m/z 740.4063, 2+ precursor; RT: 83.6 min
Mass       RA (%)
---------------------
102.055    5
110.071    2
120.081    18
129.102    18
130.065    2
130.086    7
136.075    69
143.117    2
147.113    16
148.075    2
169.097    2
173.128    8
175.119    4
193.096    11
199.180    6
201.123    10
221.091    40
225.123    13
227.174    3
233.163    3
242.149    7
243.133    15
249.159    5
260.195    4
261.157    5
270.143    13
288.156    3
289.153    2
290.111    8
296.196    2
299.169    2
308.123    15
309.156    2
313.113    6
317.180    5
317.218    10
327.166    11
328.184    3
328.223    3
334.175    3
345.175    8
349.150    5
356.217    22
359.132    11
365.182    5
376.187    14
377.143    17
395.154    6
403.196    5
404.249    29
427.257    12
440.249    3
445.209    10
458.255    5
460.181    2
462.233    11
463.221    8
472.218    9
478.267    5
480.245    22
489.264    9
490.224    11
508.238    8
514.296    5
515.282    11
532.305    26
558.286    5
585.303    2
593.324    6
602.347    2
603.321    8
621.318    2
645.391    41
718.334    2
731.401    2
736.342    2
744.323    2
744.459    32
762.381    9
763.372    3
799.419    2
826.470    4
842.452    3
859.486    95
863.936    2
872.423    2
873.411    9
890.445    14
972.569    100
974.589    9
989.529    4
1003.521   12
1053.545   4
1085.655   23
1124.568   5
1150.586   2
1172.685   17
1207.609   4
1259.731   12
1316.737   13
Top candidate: YGSSLLDVIQSGLK
Estimated confidence: very high
Close rivals: none
Formula: C66H110N16O22
Calculated monoisotopic mass: 1478.7981 Da
Precursor mass error: -0.0 ppm
Matched intensity: 67%
Cleavages seen: 13 of 13
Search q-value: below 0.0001
Order not fixed by the main ion series: none
Explained peaks:
147.113	y1
260.195	y2
317.218	y3
404.249	y4
532.305	y5
645.391	y6
744.459	y7
859.486	y8
972.569	y9
1085.655	y10
1172.685	y11
1316.737	y13
221.091	b2
308.123	b3
395.154	b4
508.238	b5
621.318	b6
736.342	b7
129.102	y1-H2O
130.086	y1-NH3
514.296	y5-H2O
515.282	y5-NH3
842.452	y8-NH3
290.111	b3-H2O
377.143	b4-H2O
490.224	b5-H2O
718.334	b7-H2O
193.096	a2
480.245	a5
593.324	a6
731.401	prec-H2O^2
173.128	int SL-CO
199.180	int LL-CO
201.123	int SL
227.174	int LL
242.149	int IQ
270.143	int SSL-H2O
288.156	int SSL
328.184	int LDV
345.175	int GSSL
136.075	Imm-Y
Likely also present: DGTGFLQC(+57.02)ILNDK/2 at m/z 740.86, with y4 489.264, y5 602.347, y6 762.381, y8 1003.521, y9 1150.586, y10 1207.609

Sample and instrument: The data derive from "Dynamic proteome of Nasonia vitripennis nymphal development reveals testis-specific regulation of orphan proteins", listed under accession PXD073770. Taxonomy: Nasonia vitripennis. Proteins were proteolysed with trypsin. Instrument = Q Exactive HF.